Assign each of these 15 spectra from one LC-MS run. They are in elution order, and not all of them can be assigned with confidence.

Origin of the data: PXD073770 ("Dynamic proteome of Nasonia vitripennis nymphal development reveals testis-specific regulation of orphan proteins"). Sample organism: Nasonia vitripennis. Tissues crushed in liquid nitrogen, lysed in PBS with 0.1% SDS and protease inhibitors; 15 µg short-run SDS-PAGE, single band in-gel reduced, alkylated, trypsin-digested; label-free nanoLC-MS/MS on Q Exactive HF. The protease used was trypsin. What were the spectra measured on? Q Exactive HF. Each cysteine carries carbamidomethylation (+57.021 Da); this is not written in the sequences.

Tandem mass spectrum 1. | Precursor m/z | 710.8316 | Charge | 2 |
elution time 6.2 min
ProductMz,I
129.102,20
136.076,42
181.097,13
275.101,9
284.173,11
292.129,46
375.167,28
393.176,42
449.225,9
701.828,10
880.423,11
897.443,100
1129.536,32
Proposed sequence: YQTMPHNHQHK
Posterior probability: 90%
Fragment matches: 897.443 y7, 292.129 b2, 393.176 b3, 136.076 Imm-Y, 1129.536 y9, 375.167 b3-H2O, 129.102 y1-H2O, 284.173 y2, 880.423 y7-NH3, 701.828 prec-H2O²⁺, 275.101 b2-NH3, 449.225 y7²⁺

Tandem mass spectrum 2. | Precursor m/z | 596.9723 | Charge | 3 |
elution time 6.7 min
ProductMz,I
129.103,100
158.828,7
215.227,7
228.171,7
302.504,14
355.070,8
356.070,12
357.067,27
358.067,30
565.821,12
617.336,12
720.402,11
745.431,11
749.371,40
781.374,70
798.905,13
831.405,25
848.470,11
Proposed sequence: KVTSDM(ox)QTHKNTNLR
Posterior probability: 60%
Not ruled out: none of these 40%
Fragment matches: 781.374 y13²⁺, 749.371 y13-CH4SO²⁺, 798.905 b14-H2O²⁺, 617.336 y5, 745.431 y6, 228.171 b2

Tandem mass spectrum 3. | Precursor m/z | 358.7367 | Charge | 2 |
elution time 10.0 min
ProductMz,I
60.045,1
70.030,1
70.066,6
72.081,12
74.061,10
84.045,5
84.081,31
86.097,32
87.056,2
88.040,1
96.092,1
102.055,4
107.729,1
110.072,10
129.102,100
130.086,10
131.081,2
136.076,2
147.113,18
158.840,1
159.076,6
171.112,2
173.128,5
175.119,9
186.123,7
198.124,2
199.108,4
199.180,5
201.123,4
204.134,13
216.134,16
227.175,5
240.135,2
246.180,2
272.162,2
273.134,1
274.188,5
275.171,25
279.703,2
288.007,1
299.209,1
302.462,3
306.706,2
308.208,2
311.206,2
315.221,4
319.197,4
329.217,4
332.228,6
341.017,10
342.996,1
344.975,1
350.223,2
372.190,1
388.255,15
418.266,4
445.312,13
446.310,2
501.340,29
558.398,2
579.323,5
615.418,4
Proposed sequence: SKLIAGK
Posterior probability: 99%
Fragment matches: 129.102 y1-H2O, 86.097 Imm-L/I, 84.081 Imm-K-NH3, 501.340 y5, 275.171 y3, 147.113 y1, 216.134 b2, 388.255 y4, 204.134 y2, 130.086 y1-NH3, 186.123 y2-H2O, 315.221 y6²⁺, 329.217 b3, 199.108 b2-NH3, 198.124 b2-H2O, 306.706 y6-NH3²⁺, 311.206 b3-H2O, 350.223 prec-NH3²⁺, 60.045 a1

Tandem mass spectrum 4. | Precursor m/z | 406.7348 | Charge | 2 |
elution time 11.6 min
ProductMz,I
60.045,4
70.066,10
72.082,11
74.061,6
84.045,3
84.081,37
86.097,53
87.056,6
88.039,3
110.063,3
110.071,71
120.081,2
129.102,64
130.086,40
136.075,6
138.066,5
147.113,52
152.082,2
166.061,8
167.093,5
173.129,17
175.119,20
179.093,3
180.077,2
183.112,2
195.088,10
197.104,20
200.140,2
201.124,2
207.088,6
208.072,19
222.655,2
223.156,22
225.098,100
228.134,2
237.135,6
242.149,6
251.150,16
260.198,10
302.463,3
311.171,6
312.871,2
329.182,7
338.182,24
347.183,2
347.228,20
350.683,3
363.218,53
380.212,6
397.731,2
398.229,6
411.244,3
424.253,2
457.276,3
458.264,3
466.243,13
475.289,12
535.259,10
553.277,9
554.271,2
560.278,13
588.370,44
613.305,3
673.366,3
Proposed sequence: SHLQSLK
Posterior probability: 99%
Fragment matches: 225.098 b2, 110.071 Imm-H, 129.102 y1-H2O, 86.097 Imm-L/I, 363.218 y6²⁺, 147.113 y1, 588.370 y5, 130.086 y1-NH3, 84.081 Imm-K-NH3, 338.182 b3, 223.156 int(HL-CO), 197.104 a2, 347.228 y3, 173.129 int(SL-CO), 251.150 int(HL), 466.243 b4, 475.289 y4, 535.259 b5-H2O, 260.198 y2, 553.277 b5, 329.182 int(LQS), 242.149 int(LQ), 207.088 b2-H2O, 311.171 int(LQS-H2O), 60.045 a1, 84.045 Imm-Q-NH3, 458.264 y4-NH3, 457.276 y4-H2O, 397.731 prec-H2O²⁺, 183.112 int(SL-H2O), 201.124 int(SL)

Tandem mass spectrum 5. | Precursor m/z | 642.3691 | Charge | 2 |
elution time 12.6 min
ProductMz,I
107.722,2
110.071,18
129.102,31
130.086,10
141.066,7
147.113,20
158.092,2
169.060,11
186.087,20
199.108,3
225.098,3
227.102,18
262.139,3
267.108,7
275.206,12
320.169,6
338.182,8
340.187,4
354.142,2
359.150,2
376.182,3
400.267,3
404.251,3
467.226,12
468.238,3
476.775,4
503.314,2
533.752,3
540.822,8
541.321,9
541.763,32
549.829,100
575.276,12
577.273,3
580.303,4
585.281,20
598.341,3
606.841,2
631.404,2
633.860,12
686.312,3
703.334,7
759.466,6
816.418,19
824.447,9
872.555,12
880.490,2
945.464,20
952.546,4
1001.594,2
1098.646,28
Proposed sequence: ANPELQKVEKK
Posterior probability: 99%
Fragment matches: 549.829 y9²⁺, 129.102 y1-H2O, 1098.646 y9, 186.087 b2, 147.113 y1, 227.102 int(PE), 633.860 prec-NH3²⁺, 872.555 y7, 275.206 y2, 169.060 b2-NH3, 130.086 y1-NH3, 541.321 y9-NH3²⁺, 540.822 y9-H2O²⁺, 759.466 y6, 340.187 int(PEL), 598.341 y10-NH3²⁺, 404.251 y3, 199.108 int(PE-CO), 606.841 y10²⁺, 880.490 b8, 503.314 y4, 1001.594 y8, 631.404 y5, 158.092 a2
Likely interfering peptide: ISHELQAQNDK (2+, m/z 641.82): 262.139 y2, 338.182 b3, 376.182 y3, 467.226 b4, 575.276 y5, 580.303 b5, 703.334 y6, 816.418 y7, 945.464 y8

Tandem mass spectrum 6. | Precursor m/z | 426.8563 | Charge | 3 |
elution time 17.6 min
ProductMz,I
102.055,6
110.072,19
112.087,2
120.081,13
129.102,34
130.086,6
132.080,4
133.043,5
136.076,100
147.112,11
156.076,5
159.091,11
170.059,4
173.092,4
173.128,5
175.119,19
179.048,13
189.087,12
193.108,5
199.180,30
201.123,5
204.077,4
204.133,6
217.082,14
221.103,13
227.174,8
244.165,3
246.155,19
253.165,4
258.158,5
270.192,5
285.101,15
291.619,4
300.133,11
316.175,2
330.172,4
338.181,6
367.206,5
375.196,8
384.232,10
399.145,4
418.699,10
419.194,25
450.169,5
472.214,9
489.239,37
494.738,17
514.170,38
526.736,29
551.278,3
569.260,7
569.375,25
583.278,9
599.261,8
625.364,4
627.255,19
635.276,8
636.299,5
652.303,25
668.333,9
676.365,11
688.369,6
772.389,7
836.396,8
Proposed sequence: M(ox)HNDIYNEAR
Posterior probability: 99%
Fragment matches: 136.076 Imm-Y, 514.170 b4, 489.239 y4, 652.303 y5, 627.255 b5, 110.072 Imm-H, 246.155 y2, 175.119 y1, 285.101 b2, 221.103 b2-CH4SO, 472.214 y4-NH3, 599.261 a5, 375.196 y3, 635.276 y5-NH3, 102.055 Imm-E, 450.169 b4-CH4SO, 399.145 b3, 112.087 Imm-R-NH3

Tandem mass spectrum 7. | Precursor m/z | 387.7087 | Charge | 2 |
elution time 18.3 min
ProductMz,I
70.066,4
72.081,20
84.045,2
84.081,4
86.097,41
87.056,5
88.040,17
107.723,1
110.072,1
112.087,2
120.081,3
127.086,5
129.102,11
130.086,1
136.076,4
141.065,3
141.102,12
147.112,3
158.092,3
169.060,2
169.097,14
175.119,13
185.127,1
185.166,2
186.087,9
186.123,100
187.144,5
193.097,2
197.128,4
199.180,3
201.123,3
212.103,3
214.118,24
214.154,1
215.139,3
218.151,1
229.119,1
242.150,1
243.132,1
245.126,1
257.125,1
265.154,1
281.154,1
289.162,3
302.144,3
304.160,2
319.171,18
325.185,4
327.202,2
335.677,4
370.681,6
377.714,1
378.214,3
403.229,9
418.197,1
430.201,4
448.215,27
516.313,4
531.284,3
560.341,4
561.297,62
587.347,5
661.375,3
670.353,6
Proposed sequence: NVLEGSR
Posterior probability: 80%
Not ruled out: none of these 20%
Fragment matches: 186.123 a2, 561.297 y5, 86.097 Imm-L/I, 448.215 y4, 214.118 b2, 72.081 Imm-V, 319.171 y3, 175.119 y1, 87.056 a1, 430.201 y4-H2O, 215.139 int(LE-CO), 302.144 y3-NH3, 158.092 y1-NH3, 112.087 Imm-R-NH3, 84.045 Imm-E-H2O, 327.202 b3, 243.132 int(LE), 281.154 y5²⁺, 245.126 y2-NH3

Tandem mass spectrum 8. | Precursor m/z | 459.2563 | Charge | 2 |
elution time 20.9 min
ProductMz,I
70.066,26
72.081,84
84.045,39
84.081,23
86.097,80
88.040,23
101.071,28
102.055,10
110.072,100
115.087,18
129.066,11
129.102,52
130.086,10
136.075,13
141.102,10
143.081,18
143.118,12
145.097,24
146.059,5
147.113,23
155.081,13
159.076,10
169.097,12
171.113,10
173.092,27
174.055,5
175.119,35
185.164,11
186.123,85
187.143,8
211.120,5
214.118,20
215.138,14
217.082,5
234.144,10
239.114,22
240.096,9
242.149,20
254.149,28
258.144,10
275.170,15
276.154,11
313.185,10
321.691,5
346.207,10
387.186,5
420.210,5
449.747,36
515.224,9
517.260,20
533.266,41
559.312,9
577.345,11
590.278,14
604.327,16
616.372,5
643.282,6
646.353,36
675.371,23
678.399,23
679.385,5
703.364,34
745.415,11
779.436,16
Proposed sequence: ATVLTQER
Posterior probability: 95%
Fragment matches: 72.081 Imm-V, 86.097 Imm-L/I, 533.266 y4, 84.045 Imm-E-H2O, 646.353 y5, 175.119 y1, 254.149 b3-H2O, 101.071 Imm-Q, 173.092 b2, 145.097 a2, 155.081 b2-H2O, 745.415 y6, 102.055 Imm-E

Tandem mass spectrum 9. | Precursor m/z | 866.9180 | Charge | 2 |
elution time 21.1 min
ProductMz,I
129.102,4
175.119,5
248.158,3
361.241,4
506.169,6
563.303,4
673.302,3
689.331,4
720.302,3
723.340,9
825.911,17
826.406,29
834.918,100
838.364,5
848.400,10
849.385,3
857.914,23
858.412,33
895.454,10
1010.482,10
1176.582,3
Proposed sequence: QVEARPVDDASGSM(ox)VR
Posterior probability: 60%
Not ruled out: none of these 40%
Fragment matches: 895.454 b8, 1010.482 b9, 723.340 y7, 838.364 y8, 175.119 y1

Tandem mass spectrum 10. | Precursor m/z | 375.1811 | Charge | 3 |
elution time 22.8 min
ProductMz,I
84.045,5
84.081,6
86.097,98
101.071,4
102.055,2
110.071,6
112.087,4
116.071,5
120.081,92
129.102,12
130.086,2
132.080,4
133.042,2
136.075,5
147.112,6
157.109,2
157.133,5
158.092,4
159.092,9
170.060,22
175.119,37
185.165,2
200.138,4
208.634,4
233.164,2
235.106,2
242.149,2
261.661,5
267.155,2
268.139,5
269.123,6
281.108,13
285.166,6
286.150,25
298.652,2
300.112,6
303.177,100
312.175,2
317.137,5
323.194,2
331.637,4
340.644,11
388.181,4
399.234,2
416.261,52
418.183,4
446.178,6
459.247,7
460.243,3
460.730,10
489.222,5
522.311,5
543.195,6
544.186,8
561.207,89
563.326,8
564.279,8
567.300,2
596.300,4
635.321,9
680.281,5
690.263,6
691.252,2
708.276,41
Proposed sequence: CREDFIQR
Posterior probability: 99%
Fragment matches: 303.177 y2, 86.097 Imm-L/I, 120.081 Imm-F, 561.207 b4, 416.261 y3, 708.276 b5, 175.119 y1, 286.150 y2-NH3, 281.108 b4²⁺, 563.326 y4, 544.186 b4-NH3, 285.166 y2-H2O, 690.263 b5-H2O, 543.195 b4-H2O, 300.112 b2-NH3, 446.178 b3, 84.045 Imm-E-H2O, 317.137 b2, 680.281 a5, 101.071 Imm-Q, 208.634 y3²⁺, 158.092 y1-NH3, 418.183 a3, 112.087 Imm-R-NH3, 133.042 a1, 157.109 y1-H2O, 102.055 Imm-E, 399.234 y3-NH3, 691.252 b5-NH3, 242.149 int(IQ)

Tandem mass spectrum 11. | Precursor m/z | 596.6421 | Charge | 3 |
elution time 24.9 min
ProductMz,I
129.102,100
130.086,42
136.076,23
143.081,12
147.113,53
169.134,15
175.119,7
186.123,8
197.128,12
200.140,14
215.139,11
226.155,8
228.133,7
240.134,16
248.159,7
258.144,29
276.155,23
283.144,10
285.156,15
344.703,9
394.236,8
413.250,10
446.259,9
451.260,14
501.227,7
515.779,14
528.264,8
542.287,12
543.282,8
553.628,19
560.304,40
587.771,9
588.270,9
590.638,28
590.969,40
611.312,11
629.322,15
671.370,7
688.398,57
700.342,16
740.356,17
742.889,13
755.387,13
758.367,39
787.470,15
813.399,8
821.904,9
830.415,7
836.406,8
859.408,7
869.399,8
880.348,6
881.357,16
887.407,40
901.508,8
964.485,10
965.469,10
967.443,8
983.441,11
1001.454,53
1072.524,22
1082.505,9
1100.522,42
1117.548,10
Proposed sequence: ELRETEENVKNGIEK
Posterior probability: 99%
Fragment matches: 129.102 y1-H2O, 688.398 y6, 147.113 y1, 1001.454 b8, 1100.522 b9, 130.086 y1-NH3, 560.304 y5, 590.969 prec-NH3³⁺, 887.407 b7, 758.367 b6, 258.144 y2-H2O, 590.638 prec-H2O³⁺, 276.155 y2, 1072.524 a9, 553.628 y14³⁺, 740.356 b6-H2O, 700.342 b12²⁺, 285.156 int(NGI), 787.470 y7, 629.322 b5, 451.260 y8²⁺, 515.779 y9²⁺, 542.287 y5-H2O, 983.441 b8-H2O, 215.139 a2, 611.312 b5-H2O, 413.250 int(KNGI), 1082.505 b9-H2O, 344.703 y6²⁺, 446.259 y4, 901.508 y8, 869.399 b7-H2O, 394.236 y7²⁺, 543.282 y5-NH3, 501.227 b8²⁺, 859.408 a7, 671.370 y6-NH3

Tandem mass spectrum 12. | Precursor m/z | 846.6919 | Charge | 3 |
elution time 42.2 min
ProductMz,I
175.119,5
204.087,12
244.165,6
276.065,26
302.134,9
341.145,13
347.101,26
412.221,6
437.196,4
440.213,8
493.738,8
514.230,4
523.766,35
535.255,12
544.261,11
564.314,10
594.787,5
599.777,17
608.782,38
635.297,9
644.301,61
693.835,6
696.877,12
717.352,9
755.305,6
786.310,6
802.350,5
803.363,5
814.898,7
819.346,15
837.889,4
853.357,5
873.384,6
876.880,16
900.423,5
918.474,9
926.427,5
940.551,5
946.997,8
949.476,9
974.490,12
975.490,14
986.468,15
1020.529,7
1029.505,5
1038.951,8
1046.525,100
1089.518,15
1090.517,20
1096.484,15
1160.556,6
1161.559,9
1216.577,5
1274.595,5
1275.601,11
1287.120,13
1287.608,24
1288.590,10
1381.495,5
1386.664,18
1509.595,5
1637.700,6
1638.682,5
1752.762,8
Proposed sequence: CDAPENVPGCEDWYKDDDKKP
Posterior probability: 90%
Fragment matches: 347.101 b3, 276.065 b2, 876.880 y14²⁺, 1096.484 y18²⁺, 819.346 y13-H2O²⁺, 717.352 y6, 1038.951 y17-H2O²⁺, 1752.762 y14, 244.165 y2, 786.310 b7, 1637.700 y13-H2O, 926.427 y15²⁺, 1638.682 y13-NH3
Likely interfering peptide: VGIM(ox)NADGTVNEEVAR (2+, m/z 845.91): 175.119 y1, 974.490 y9, 1089.518 y10, 1160.556 y11, 1274.595 y12

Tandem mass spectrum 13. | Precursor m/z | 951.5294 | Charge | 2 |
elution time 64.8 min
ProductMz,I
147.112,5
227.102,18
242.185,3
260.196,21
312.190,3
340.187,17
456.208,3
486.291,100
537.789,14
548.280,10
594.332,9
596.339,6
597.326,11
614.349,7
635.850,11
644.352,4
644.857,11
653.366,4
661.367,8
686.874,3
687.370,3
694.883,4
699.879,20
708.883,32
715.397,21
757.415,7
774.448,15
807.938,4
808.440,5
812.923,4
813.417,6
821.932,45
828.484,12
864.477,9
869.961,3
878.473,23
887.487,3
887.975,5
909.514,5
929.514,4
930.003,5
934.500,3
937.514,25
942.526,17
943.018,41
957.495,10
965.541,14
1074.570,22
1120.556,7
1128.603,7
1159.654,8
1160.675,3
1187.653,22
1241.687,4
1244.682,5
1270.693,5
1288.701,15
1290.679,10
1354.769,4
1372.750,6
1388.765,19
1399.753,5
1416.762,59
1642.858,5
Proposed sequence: RVYEILYHLTQPEIK
Posterior probability: 99%
Fragment matches: 486.291 y4, 1416.762 b11, 821.932 b13²⁺, 943.018 prec-NH3²⁺, 708.883 b11²⁺, 937.514 b7, 878.473 b14²⁺, 1187.653 b9, 1074.570 b8, 260.196 y2, 715.397 y6, 699.879 b11-H2O²⁺, 1388.765 a11, 227.102 int(PE), 942.526 prec-H2O²⁺, 340.187 int(PEI), 1288.701 b10, 774.448 b6, 537.789 b8²⁺, 965.541 y8, 828.484 y7, 644.857 b10²⁺, 597.326 y5-NH3, 635.850 b10-H2O²⁺, 548.280 b4, 594.332 b9²⁺, 864.477 y14-H2O²⁺, 661.367 b5, 1159.654 a9, 1128.603 y9, 757.415 b12²⁺, 614.349 y5, 596.339 y5-H2O, 813.417 b13-NH3²⁺, 1270.693 b10-H2O, 909.514 a7, 1642.858 b13, 147.112 y1, 1354.769 y11, 812.923 b13-H2O²⁺, 1241.687 y10, 242.185 y2-H2O, 869.961 b14-NH3²⁺, 456.208 int(TQPE)

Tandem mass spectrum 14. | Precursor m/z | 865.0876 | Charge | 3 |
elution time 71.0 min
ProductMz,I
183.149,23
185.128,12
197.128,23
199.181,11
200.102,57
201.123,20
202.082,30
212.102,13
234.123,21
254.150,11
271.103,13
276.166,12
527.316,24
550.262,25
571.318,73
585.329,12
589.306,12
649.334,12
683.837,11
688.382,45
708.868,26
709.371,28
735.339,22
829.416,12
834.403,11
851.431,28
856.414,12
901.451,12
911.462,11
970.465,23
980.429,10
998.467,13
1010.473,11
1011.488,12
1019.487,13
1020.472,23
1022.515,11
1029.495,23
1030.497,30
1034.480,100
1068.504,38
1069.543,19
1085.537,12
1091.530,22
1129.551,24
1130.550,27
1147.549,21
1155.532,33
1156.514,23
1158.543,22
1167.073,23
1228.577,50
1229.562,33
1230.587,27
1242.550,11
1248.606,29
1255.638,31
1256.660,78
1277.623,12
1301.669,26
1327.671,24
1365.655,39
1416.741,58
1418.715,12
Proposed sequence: RGFEVVYM(ox)TEPIDEYVVQQM(ox)K
Posterior probability: 90%
Fragment matches: 1228.577 b10, 688.382 b6, 1365.655 y11, 1155.532 y9, 851.431 b7, 1301.669 y11-CH4SO, 550.262 y4, 1091.530 y9-CH4SO, 998.467 b8, 585.329 y5-CH4SO, 649.334 y5, 589.306 b5, 1022.515 y8-H2O, 834.403 b7-NH3, 911.462 y7

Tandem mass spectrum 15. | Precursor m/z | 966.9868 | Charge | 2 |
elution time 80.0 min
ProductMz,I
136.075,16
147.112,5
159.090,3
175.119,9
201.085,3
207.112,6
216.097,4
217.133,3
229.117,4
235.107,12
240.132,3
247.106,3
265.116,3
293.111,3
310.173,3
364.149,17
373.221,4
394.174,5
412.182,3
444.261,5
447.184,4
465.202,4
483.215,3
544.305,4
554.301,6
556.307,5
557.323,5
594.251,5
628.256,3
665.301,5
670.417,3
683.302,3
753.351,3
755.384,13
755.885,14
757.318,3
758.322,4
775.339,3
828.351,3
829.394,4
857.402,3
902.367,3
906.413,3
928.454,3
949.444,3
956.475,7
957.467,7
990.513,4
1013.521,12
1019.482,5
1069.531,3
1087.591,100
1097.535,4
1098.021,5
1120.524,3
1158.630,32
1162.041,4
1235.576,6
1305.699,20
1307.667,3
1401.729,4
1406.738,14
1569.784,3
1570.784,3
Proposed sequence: YAEYTFAPCTGTVLALR
Posterior probability: 90%
Fragment matches: 1087.591 y10, 1158.630 y11, 1305.699 y12, 364.149 b3, 136.075 Imm-Y, 1406.738 y13, 235.107 b2, 175.119 y1, 207.112 a2, 544.305 y10²⁺, 775.339 b6, 757.318 b6-H2O, 1570.784 y14 13C, 201.085 int(AE), 247.106 int(YT-H2O), 828.351 b7-H2O, 265.116 int(YT), 1569.784 y14, 628.256 b5, 293.111 int(EY)